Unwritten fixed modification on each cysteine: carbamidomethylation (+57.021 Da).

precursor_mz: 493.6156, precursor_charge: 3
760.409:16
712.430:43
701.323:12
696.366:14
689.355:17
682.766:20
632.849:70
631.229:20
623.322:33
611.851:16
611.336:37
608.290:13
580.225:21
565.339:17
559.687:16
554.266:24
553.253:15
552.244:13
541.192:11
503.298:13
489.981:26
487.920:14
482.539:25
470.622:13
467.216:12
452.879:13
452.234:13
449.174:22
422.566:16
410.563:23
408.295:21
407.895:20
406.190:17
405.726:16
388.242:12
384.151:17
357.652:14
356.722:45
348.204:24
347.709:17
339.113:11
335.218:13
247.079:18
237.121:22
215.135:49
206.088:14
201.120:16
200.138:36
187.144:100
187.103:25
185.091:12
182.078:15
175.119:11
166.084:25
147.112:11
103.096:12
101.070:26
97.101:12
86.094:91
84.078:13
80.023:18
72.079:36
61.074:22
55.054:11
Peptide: unidentified

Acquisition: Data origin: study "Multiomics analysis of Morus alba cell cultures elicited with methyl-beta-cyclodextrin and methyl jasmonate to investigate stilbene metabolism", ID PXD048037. The biological source of the sample is Morus alba. Recorded for this sample: material: suspension culture cells; extract: total protein, phenol extraction, tryptic digest. The enzyme used for digestion was trypsin. Measured on 6550 iFunnel Q-TOF LC/MS (CID).